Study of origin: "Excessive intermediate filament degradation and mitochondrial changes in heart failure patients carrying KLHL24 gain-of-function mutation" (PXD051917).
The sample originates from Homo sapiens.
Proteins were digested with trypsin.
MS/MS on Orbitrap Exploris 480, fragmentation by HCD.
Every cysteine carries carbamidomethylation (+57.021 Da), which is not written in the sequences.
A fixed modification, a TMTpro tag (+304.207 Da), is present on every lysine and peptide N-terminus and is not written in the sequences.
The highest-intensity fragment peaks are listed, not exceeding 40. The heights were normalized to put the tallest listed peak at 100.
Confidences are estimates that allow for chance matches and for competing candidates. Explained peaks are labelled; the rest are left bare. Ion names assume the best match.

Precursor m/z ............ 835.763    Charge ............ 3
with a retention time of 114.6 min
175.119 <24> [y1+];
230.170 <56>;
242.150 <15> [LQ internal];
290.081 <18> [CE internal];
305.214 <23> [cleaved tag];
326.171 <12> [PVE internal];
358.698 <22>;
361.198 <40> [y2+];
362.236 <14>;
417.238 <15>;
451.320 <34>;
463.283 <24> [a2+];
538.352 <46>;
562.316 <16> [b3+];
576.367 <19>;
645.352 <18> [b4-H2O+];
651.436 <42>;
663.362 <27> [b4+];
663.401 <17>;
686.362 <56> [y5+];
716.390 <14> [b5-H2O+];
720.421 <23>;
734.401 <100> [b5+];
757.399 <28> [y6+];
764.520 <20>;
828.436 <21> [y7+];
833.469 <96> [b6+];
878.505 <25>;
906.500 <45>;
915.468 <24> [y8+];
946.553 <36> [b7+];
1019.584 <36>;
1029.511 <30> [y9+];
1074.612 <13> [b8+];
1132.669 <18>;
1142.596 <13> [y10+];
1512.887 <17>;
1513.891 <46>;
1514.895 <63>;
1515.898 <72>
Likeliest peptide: EGATAVLQCELNSAAPVEWR
Conf.: 99%
Next best: nothing close
Modified residues: only the fixed ones | Calculated mass: 2504.2654 Da | Bonds covered: 14 of 19 | Organism: Homo sapiens | Observed mass: 2504.267 Da
Another precursor seems to contribute: GTLSGWILSK/2 at m/z 835.51, with y1+ 451.320, y2+ 538.352, b3+ 576.367, y3+ 651.436, b4+ 663.401, b5+ 720.421, y4+ 764.520, b6+ 906.500, b7+ 1019.584, b8+ 1132.669